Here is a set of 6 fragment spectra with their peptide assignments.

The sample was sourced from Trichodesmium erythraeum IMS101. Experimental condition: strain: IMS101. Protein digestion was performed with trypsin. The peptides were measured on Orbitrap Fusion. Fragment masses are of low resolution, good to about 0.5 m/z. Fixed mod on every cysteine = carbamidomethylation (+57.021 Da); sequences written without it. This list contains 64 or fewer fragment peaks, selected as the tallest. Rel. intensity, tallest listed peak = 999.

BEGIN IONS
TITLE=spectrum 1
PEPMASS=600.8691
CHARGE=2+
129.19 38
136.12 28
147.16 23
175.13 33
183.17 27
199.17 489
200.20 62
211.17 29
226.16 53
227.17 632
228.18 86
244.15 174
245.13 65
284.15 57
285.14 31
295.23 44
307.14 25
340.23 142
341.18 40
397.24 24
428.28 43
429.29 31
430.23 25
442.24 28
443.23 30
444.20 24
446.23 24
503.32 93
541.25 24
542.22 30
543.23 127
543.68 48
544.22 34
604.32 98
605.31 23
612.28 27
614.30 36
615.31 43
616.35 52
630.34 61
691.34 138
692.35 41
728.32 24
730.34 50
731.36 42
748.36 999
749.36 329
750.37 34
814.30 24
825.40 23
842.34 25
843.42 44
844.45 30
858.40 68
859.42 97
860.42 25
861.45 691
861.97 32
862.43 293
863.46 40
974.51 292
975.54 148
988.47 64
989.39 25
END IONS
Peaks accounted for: 175.13: y1 +R, 446.23: y4 +TLG, 503.32: y5 +G, 604.32: y6 +T, 691.34: y7 +S, 748.36: y8 +G, 861.45: y9 +L, 974.51: y10 +I, 227.17: b2 +LL, 340.23: b3 +I, 428.28: y4-H2O, 730.34: y8-H2O, 843.42: y9-H2O, 199.17: a2, 605.31: y6 iso1, 692.35: y7 iso1, 749.36: y8 iso1, 975.54: y10 iso1
Ranked matches:
1. LLILGSTGTLGR, high
Molecular formula: C53H97N15O16; Error: -0.1 ppm

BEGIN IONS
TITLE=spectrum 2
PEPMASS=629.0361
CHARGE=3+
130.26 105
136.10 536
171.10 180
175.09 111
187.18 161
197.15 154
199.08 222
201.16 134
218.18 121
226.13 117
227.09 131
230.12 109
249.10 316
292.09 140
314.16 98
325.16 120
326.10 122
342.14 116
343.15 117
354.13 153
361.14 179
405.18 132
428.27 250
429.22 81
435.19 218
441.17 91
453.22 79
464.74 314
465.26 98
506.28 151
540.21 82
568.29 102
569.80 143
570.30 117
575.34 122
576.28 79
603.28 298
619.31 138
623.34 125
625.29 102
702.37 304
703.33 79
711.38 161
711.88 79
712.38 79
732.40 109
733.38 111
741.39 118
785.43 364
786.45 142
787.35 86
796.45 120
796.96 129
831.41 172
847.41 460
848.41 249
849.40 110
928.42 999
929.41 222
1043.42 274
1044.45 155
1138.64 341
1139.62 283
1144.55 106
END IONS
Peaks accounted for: 218.18: y2 +AK, 428.27: y4 +PI, 575.34: y5 +F, 785.43: y7 +PL, 1138.64: y10 +PQK, 569.80: y10++, 741.39: y13++ +LTQ, 405.18: b3 +IYQ, 619.31: b5 +LT, 201.16: y2-NH3, 314.16: y3-NH3, 249.10: a2, 623.34: precursor-H2O+++, 136.10: immonium Y, 429.22: y4 iso1, 786.45: y7 iso1, 1139.62: y10 iso1
Ranked matches:
1. IYQLTQPQKPLFPIAK, fairly high
Molecular formula: C91H145N21O22; Error: -0.4 ppm

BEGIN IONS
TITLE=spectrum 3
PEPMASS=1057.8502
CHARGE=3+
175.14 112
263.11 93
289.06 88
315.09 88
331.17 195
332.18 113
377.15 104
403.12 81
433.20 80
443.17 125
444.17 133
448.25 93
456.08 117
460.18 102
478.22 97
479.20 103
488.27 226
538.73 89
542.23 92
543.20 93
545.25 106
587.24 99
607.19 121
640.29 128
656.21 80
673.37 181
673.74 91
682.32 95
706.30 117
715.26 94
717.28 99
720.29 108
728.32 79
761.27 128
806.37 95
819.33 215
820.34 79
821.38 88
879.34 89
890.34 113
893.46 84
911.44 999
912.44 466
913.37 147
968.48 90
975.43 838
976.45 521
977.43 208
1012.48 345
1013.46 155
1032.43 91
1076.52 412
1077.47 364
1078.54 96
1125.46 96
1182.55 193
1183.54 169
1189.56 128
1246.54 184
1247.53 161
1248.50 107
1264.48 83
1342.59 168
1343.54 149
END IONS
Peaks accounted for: 175.14: y1 +R, 331.17: y3 +GV, 460.18: y4 +E, 607.19: y5 +M(ox), 720.29: y6 +L, 821.38: y7 +T, 975.43: y9 +PG, 488.27: y9++, 1076.52: y10 +T, 538.73: y10++, 1189.56: y11 +I, 263.11: b2 +VY, 377.15: b3 +N, 448.25: b4 +A, 706.30: b6 +EE, 819.33: b7 +L, 890.34: b8 +A, 1264.48: b12, 443.17: y4-NH3, 1246.54: y12 or b12-H2O, 820.34: b7 iso1, 976.45: y9 iso1
Ranked matches:
1. VYNAEELASGETVLFAACGITPGTLM(ox)EGVR, high
Molecular formula: C137H219N35O47S2; Error: +0.7 ppm

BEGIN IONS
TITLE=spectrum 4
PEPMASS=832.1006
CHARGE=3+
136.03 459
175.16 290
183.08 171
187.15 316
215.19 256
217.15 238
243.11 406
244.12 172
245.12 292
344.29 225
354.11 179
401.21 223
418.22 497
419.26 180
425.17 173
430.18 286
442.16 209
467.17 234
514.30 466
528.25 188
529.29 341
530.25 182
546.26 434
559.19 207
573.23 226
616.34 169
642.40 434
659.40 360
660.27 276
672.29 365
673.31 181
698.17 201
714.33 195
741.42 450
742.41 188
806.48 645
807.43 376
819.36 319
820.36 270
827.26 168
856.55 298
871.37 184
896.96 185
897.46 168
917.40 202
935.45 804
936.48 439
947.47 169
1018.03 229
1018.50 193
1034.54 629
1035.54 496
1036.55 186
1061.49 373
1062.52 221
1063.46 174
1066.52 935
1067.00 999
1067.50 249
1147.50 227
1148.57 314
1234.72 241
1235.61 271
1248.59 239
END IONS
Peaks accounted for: 418.22: y4, 546.26: y5 +Q, 659.40: y6 +I, 806.48: y7 +F, 935.45: y8 +E, 1034.54: y9 +V, 1147.50: y10 +L, 1234.72: y11 +S, 243.11: b2 +LE, 573.23: b5 +SDQ, 672.29: b6 +V, 819.36: b7 +F, 1061.49: b9 +NQ, 401.21: y4-NH3, 528.25: y5-H2O, 529.29: y5-NH3, 642.40: y6-NH3, 917.40: y8-H2O, 215.19: a2, 419.26: y4 iso1, 673.31: b6 iso1, 807.43: y7 iso1, 936.48: y8 iso1, 1035.54: y9 iso1, 1062.52: b9 iso1
Ranked matches:
1. LESDQVFNQQASLVEFIQTGIK, high
Molecular formula: C111H176N28O37; Error: +1.9 ppm

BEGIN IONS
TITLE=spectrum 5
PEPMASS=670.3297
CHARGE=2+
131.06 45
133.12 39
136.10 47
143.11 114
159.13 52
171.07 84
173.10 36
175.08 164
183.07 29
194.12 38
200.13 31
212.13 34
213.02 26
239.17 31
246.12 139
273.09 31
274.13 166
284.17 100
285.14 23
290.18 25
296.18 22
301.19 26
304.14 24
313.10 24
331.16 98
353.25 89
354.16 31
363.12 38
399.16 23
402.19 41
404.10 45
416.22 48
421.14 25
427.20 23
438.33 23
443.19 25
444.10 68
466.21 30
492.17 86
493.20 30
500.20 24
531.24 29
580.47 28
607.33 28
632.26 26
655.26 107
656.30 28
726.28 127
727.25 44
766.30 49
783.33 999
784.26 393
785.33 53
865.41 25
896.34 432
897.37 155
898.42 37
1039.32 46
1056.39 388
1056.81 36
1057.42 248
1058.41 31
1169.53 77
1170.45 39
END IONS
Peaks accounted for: 175.08: y1 +R, 290.18: y2 +D, 421.14: y3 +M, 492.17: y4 +A, 655.26: y5 +Y, 726.28: y6 +A, 783.33: y7 +G, 896.34: y8 +I, 1056.39: y9 +C, 1169.53: y10 +I, 171.07: b2 +GI, 284.17: b3 +I, 444.10: b4 +C, 273.09: y2-NH3, 404.10: y3-NH3, 766.30: y7-NH3, 1039.32: y9-NH3, 143.11: a2, 416.22: a4, 136.10: immonium Y, 493.20: y4 iso1, 656.30: y5 iso1, 727.25: y6 iso1, 784.26: y7 iso1, 897.37: y8 iso1, 1170.45: y10 iso1
Ranked matches:
1. GIICIGAYAMDR, high
Molecular formula: C57H94N16O17S2; Error: +1.8 ppm

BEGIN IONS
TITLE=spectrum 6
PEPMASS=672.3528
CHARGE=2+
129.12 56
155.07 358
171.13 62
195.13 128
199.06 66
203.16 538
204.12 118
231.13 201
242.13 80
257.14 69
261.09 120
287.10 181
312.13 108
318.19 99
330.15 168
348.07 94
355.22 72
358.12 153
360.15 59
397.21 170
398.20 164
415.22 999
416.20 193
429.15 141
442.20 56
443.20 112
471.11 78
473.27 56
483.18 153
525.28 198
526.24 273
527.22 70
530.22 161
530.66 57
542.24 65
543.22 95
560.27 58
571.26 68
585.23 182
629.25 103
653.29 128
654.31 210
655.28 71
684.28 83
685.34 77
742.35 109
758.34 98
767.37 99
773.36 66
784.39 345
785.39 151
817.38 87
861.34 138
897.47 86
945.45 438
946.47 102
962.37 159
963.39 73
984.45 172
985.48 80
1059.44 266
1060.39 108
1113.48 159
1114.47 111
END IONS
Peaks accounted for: 204.12: y2 +GK, 318.19: y3 +N, 415.22: y4 +P, 543.22: y5 +Q, 784.39: y7 +IQ, 897.47: y8 +L, 984.45: y9 +S, 1113.48: y10 +E, 231.13: b2 +VM, 360.15: b3 +E, 560.27: b5 +SL, 129.12: y1-H2O, 397.21: y4-H2O, 525.28: y5-H2O, 526.24: y5-NH3, 653.29: y6-H2O, 654.31: y6-NH3, 767.37: y7-NH3, 429.15: b4-H2O, 542.24: b5-H2O, 203.16: a2, 773.36: a7, 416.20: y4 iso1, 527.22: y5-NH3 iso1, 785.39: y7 iso1, 985.48: y9 iso1, 1114.47: y10 iso1
Ranked matches:
1. VMESLIQQPNGK, high
Molecular formula: C57H98N16O19S; Error: -0.3 ppm